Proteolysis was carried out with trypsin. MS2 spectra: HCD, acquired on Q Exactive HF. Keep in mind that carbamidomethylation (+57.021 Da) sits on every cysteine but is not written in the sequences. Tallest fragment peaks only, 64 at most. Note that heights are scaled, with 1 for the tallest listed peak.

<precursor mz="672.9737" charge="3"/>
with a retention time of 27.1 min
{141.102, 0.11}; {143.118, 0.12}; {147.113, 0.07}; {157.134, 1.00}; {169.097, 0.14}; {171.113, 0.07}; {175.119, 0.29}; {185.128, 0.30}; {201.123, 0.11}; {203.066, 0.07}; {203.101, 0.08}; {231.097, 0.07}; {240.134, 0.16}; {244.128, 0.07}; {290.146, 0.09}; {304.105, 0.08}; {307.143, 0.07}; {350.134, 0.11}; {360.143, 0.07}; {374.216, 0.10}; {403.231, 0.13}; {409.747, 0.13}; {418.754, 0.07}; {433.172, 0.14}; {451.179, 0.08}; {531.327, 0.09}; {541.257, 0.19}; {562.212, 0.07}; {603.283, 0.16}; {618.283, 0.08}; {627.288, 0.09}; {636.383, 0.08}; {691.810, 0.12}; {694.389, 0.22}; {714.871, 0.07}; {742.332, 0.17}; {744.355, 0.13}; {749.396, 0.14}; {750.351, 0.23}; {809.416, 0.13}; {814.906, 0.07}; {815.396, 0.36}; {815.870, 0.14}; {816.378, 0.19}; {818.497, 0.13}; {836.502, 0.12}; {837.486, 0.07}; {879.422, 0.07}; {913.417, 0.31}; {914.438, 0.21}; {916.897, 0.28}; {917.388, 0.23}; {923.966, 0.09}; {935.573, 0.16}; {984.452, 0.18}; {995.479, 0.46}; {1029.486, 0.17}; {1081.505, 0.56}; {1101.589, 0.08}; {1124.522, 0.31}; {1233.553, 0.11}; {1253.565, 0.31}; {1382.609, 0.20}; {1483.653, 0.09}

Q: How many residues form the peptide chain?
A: Residue count: 17.

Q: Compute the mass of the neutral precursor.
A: First m/z − 1.00728, then × 3: 2015.899 Da.

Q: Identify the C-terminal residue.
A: Residue: arginine (R).

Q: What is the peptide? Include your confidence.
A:
* AISDFTEEEGEDYKLDR 99%

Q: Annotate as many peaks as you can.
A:
157.134 → a2
175.119 → y1
185.128 → b2
201.123 → int. IS
203.066 → int. SD
203.101 → int. TE-CO
231.097 → int. TE
290.146 → y2
350.134 → int. SDF
360.143 → int. TEE
403.231 → y3
531.327 → y4
618.283 → y10-H2O^2
627.288 → y10^2
691.810 → y11^2
694.389 → y5
742.332 → y12^2
809.416 → y6
815.870 → y13^2
816.378 → y13^2+i
916.897 → y15^2
995.479 → y8
1124.522 → y9
1253.565 → y10
1382.609 → y11
1483.653 → y12